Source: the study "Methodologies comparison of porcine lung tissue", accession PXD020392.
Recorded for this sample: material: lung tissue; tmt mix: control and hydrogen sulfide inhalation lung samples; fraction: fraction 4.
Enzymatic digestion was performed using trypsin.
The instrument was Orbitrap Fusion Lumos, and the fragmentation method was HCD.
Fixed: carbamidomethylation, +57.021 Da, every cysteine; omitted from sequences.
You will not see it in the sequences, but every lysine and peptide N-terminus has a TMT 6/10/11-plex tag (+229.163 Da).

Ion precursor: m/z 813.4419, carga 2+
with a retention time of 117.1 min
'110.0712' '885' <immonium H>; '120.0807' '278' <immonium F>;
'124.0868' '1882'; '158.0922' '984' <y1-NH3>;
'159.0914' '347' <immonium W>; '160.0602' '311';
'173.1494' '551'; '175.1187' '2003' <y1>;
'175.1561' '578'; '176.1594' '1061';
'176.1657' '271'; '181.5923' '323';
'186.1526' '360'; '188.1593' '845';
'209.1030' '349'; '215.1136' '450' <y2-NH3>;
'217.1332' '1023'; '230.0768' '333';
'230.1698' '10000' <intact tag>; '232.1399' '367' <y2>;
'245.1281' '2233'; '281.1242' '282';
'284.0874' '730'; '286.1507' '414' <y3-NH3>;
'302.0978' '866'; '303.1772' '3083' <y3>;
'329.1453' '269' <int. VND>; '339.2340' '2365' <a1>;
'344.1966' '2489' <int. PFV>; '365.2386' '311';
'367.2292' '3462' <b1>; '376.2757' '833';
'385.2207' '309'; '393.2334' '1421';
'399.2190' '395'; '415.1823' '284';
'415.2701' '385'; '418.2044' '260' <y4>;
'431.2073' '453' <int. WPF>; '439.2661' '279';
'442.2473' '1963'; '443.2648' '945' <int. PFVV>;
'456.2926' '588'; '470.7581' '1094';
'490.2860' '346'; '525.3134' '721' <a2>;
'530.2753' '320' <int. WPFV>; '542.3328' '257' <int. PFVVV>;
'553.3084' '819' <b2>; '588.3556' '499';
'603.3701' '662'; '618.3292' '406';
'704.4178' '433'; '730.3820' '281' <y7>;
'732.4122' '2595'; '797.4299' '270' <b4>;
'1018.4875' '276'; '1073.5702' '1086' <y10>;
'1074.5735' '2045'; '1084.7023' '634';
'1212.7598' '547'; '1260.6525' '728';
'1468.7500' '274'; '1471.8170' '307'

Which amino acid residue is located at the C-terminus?
Arginine, symbol R.

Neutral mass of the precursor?
1624.869 Da, i.e. (m/z − 1.00728) × 2.

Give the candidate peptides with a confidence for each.
HWPFVVVNDAGR (prob. 99%)

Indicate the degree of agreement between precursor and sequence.
The expected m/z is 813.4411, making the error +1.0 ppm.

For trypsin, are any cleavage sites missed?
None were missed.

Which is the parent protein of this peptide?
Heat shock protein family A (Hsp70) member 8 (HSPA8, A0A286ZWK2), residues 123 to 134 (other genes whose proteins hold it: 3).